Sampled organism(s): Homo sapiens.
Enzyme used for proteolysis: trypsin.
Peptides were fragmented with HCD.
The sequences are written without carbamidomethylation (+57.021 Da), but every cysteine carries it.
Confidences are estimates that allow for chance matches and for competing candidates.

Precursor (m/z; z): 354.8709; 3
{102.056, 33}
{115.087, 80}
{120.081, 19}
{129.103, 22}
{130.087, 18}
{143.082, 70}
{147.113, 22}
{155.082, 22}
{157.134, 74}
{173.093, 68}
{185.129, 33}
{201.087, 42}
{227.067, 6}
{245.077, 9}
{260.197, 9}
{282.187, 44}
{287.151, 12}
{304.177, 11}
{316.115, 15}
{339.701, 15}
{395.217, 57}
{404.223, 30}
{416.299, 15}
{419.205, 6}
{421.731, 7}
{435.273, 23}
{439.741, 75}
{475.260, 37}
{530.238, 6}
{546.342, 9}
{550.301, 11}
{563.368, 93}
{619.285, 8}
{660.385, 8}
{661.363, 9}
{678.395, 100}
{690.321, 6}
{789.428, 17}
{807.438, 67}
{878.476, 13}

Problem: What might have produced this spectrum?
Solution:
1. LAAEDFRLK: secure

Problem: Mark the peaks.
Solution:
m/z 147.11: y1
m/z 260.20: y2
m/z 416.30: y3
m/z 563.37: y4
m/z 282.19: y4^2
m/z 678.40: y5
m/z 339.70: y5^2
m/z 807.44: y6
m/z 404.22: y6^2
m/z 878.48: y7
m/z 439.74: y7^2
m/z 475.26: y8^2
m/z 185.13: b2
m/z 129.10: y1-18
m/z 130.09: y1-17
m/z 546.34: y4-17
m/z 660.39: y5-18
m/z 661.36: y5-17
m/z 789.43: y6-18
m/z 395.22: y6-18^2
m/z 157.13: a2
m/z 115.09: internal-AA-28
m/z 143.08: internal-AA
m/z 173.09: internal-AE-28
m/z 201.09: internal-AE
m/z 227.07: internal-ED-18
m/z 245.08: internal-ED
m/z 304.18: internal-FR
m/z 316.12: internal-AED
m/z 419.21: internal-DFR
m/z 102.06: imm E
m/z 120.08: imm F

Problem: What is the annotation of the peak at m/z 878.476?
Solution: m/z 878.476 is identified as y7, representing the last 7 residues (AEDFRLK), charge 1+.

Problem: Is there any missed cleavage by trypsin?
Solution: Cleavage did not occur after R7; the total is 1.